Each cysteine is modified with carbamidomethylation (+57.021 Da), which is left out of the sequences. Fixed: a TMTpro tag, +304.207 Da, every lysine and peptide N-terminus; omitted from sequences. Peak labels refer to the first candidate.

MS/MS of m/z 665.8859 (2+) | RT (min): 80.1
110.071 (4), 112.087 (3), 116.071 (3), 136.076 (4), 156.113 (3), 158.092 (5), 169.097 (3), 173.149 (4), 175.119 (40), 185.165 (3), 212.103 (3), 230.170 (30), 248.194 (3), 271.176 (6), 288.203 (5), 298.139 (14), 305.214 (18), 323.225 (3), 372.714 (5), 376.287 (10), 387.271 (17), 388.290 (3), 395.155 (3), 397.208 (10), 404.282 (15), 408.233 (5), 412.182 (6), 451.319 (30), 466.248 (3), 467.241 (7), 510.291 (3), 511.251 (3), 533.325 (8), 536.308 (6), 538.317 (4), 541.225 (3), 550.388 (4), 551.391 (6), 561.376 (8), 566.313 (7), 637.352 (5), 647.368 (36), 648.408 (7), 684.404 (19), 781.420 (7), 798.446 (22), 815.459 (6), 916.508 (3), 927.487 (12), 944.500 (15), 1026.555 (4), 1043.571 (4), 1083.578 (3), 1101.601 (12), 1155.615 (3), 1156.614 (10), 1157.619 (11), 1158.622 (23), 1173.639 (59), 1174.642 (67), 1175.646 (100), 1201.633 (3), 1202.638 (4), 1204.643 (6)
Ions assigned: 175.119 = y(1)+ +R, 288.203 = y(2)+ +I, 387.271 = y(3)+ +V, 684.404 = y(6)+ +PAE, 798.446 = y(7)+ +N, 927.487 = y(8)+ +E, 404.282 = b(1)+ +V, 533.325 = b(2)+ +E, 647.368 = b(3)+ +N, 815.459 = b(5)+ +PA, 944.500 = b(6)+ +E, 1043.571 = b(7)+ +V, 158.092 = y(1)-NH3+, 271.176 = y(2)-NH3+, 781.420 = y(7)-NH3+, 376.287 = a(1)+, 916.508 = a(6)+, 298.139 = int. PAE, 397.208 = int. PAEV, 412.182 = int. ENPA, 510.291 = int. PAEVI, 112.087 = imm(R-NH3), 305.214 = tag ion
Peptide matches:
1) VENPAEVIR | 0.99
Chemical formula: C52[13C]7H100N14[15N]2O18
Calculated monoisotopic mass: 1329.7577 Da
Precursor error: -0.3 ppm
Bond coverage: 7 of 8
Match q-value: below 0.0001
Residues the ladder does not order: P4-A5

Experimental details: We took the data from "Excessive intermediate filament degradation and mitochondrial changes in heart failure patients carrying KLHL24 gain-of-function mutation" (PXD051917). This one is from Homo sapiens. Protein cleavage by trypsin. Note that the data were acquired on Orbitrap Exploris 480 with HCD fragmentation.